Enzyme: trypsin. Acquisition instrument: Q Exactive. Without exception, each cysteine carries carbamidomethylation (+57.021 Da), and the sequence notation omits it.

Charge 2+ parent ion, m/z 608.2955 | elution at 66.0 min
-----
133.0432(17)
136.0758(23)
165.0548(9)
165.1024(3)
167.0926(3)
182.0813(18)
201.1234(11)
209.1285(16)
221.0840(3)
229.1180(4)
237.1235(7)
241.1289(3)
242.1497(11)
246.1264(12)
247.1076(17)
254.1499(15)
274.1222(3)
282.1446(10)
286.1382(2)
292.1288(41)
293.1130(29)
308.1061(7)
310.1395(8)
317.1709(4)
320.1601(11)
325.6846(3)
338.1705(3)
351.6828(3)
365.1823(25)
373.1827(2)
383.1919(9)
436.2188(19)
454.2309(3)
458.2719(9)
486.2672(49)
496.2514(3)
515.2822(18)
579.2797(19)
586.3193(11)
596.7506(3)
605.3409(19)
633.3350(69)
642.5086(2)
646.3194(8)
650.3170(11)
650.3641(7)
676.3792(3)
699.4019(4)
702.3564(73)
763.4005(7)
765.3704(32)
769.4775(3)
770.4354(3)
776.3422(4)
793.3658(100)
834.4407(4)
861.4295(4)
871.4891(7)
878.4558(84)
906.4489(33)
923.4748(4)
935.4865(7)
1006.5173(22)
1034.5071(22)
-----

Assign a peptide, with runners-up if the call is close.
RESIFCIQY
Match confidence: secure

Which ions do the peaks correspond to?
Imm-C(cam) at 133.0432 | Imm-Y at 136.0758 | y1 at 182.0813 | y2-H2O at 292.1288 | y2-NH3 at 293.1130 | y2 at 310.1395 | b5²⁺ at 317.1709 | b3 at 373.1827 | a4 at 458.2719 | b4 at 486.2672 | a5 at 605.3409 | b5 at 633.3350 | a6 at 765.3704 | b6-NH3 at 776.3422 | b6 at 793.3658 | a7 at 878.4558 | b7 at 906.4489 | a8 at 1006.5173 | b8 at 1034.5071

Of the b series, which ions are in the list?
b3, b4, b5, b6, b7 and b8.

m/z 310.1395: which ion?
The peak at m/z 310.1395 is assigned to y2, which represents the last 2 residues (QY), charge 1+.

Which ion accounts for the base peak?
m/z: 793.3658 | Ion: b6 | Description: the first 6 residues (RESIFC), charge 1+